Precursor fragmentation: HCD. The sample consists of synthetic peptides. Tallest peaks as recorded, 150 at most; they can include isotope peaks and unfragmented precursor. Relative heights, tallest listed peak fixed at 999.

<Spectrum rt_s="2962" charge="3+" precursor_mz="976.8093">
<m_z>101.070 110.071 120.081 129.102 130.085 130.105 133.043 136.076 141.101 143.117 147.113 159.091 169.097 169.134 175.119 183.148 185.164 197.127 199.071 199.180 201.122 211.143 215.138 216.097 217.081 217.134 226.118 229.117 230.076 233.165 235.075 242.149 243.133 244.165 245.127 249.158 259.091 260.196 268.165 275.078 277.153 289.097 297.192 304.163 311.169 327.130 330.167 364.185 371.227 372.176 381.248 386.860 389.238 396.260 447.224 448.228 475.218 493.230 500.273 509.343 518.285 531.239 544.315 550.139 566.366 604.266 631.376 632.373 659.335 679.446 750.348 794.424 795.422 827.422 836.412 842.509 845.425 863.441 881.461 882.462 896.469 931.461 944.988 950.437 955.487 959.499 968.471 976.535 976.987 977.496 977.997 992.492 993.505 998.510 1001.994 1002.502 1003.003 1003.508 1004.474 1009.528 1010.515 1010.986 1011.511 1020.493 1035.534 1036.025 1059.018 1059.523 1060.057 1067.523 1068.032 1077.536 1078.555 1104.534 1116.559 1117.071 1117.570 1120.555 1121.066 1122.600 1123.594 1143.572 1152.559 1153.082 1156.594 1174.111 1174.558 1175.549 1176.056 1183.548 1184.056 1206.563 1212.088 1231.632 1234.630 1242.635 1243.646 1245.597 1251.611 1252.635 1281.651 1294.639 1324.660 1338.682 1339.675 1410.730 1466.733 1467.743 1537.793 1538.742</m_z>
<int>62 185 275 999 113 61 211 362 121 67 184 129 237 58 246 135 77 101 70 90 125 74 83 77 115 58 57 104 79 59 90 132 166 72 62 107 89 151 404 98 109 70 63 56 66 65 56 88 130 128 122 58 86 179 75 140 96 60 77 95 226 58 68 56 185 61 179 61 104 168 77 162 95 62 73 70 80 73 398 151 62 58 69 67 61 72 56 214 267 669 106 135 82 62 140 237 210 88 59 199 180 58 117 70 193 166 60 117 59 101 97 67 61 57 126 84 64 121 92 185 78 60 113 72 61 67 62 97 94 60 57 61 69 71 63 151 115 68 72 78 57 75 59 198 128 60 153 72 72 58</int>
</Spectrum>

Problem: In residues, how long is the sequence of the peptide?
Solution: It contains 26 residues.

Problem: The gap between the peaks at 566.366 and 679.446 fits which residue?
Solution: It works out to 113.080, which fits leucine or isoleucine (L/I) (residue mass 113.084).

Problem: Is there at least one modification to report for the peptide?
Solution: Yes, the following: carbamidomethylation on C10 and carbamidomethylation on C12.

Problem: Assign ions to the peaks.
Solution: 129.102 = y1-H2O, 268.165 = internal PAV, 881.461 = y7, 136.076 = Y immonium, 518.285 = y4, 133.043 = C(cam) immonium, 1009.528 = y8, 1338.682 = y11, 1122.600 = y9, 566.366 = b6, 147.113 = y1, 396.260 = b4, 631.376 = y5, 679.446 = b7, 794.424 = y6, 1466.733 = y13, 882.462 = y7 iso1, 260.196 = y2, 992.492 = y8-NH3, 371.227 = y3-H2O, 372.176 = internal LEE, 1339.675 = y11 iso1, 381.248 = internal PAVL, 141.101 = b3-H2O²⁺, 130.085 = y1-NH3, 659.335 = internal PAVLYD, 795.422 = y6 iso1, 364.185 = internal SYL, 389.238 = y3, 1123.594 = y9 iso1, 500.273 = y4-H2O, 216.097 = internal GAS, 863.441 = y7-H2O, 1537.793 = y14, 1467.743 = y13 iso1, 1231.632 = b11, 289.097 = internal C[+57.0215]AG, 842.509 = b8, 544.315 = internal PAVLY, 143.117 = a2, 1234.630 = y10-NH3, 297.192 = internal KPA, 101.070 = Q immonium, 130.105 = y1-H2O iso1, 493.230 = internal SYLE, 330.167 = internal SEL, 550.139 = internal DC[+57.0215]NC[+57.0215]

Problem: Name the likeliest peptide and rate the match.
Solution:
* GLKPAVLYDC[+57.0215]NC[+57.0215]AGASELQSYLEELK, probability 0.99

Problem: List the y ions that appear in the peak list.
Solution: y1, y2, y3, y4, y5, y6, y7, y8, y9, y11, y13 and y14.

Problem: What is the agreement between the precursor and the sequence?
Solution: Compared with the calculated m/z (976.8088), the error amounts to +0.5 ppm.